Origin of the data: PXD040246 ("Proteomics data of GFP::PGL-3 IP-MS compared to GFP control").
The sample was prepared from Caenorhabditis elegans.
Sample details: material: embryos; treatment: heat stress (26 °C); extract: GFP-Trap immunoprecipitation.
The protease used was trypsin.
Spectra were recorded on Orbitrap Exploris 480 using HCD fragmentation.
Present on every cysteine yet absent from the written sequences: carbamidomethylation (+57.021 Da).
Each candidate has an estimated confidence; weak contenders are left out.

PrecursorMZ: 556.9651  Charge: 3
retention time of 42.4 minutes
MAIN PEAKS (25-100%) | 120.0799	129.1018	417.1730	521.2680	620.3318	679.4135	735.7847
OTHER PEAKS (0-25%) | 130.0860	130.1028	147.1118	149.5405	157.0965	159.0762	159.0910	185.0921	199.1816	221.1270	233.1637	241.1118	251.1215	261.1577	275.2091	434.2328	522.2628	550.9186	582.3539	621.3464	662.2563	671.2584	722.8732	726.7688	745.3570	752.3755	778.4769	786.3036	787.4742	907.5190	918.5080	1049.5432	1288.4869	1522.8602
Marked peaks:
434.2328	y4
521.2680	y5 +S
620.3318	y6 +V
261.1577	b2 +FL
787.4742	b7
918.5080	b8 +M
1049.5432	b9 +M
582.3539	b5-17
233.1637	a2
120.0799	immonium F
ID: FLLKPTSMMVSTASR (90%)
Monoisotopic mass: 1667.8739 Da | Intensity explained: 37% | Backbone bonds with an ion: 6 of 14 | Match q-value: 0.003 | Protein match: Tubulin gamma chain (tbg-1, P34475) | Organism: Caenorhabditis elegans | Measured neutral mass: 1667.873 Da